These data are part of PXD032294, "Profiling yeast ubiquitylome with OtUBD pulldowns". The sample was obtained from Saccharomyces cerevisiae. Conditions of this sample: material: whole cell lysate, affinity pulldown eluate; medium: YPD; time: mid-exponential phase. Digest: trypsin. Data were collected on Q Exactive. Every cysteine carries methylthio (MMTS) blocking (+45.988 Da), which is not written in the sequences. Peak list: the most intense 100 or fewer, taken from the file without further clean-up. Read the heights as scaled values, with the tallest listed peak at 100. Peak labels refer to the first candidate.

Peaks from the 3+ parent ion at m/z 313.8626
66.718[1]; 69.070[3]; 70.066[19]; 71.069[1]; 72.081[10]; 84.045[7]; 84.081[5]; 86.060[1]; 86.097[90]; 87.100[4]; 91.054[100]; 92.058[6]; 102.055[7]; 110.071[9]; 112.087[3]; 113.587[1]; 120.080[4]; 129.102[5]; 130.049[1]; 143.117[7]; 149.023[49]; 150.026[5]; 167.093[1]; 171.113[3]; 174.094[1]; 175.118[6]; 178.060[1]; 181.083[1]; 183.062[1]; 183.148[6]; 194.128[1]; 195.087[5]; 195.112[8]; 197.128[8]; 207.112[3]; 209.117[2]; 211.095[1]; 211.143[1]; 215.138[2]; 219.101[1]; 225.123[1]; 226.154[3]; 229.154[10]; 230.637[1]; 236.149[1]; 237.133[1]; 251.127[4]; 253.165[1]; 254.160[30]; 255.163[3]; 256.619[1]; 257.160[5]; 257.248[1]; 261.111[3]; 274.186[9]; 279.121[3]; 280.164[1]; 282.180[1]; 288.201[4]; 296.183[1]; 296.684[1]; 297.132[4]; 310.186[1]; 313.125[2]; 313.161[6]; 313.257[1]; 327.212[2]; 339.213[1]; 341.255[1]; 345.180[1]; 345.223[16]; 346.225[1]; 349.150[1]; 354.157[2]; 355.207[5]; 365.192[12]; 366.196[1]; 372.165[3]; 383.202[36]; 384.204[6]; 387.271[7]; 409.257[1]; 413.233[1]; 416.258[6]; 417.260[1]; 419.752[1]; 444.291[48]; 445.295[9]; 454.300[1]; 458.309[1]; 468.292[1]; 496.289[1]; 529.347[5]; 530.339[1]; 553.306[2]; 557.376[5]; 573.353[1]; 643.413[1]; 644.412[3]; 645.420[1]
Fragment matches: 274.186: y(2) +RV, 387.271: y(3) +L, 444.291: y(4) +G, 557.376: y(5) +L, 254.160: b(2) +RP, 383.202: b(3) +E, 496.289: b(4) +L, 553.306: b(5) +G, 257.160: y(2)-NH3, 236.149: b(2)-H2O, 237.133: b(2)-NH3, 365.192: b(3)-H2O, 355.207: a(3), 468.292: a(4), 143.117: internal LG-CO, 171.113: internal LG, 327.212: internal GLR, 70.066: Imm-P, 72.081: Imm-V, 84.045: Imm-E-H2O, 86.097: Imm-L/I, 102.055: Imm-E, 112.087: Imm-R-NH3, 71.069: Imm-P 13C, 87.100: Imm-L/I 13C, 255.163: b(2) 13C, 366.196: b(3)-H2O 13C, 384.204: b(3) 13C, 445.295: y(4) 13C
Peptide: RPELGLRV
Estimated confidence: 99%
Modifications: none
Molecular formula: C41H74N14O11
Calculated mass: 938.5661 Da
Matched intensity: 49%
From protein: Dolichyl-diphosphooligosaccharide--protein glycosyltransferase subunit STT3 (STT3, P39007)
Residues: 711-718
Observed mass: 938.566 Da
Order not fixed by the main ion series: R1-P2, R7-V8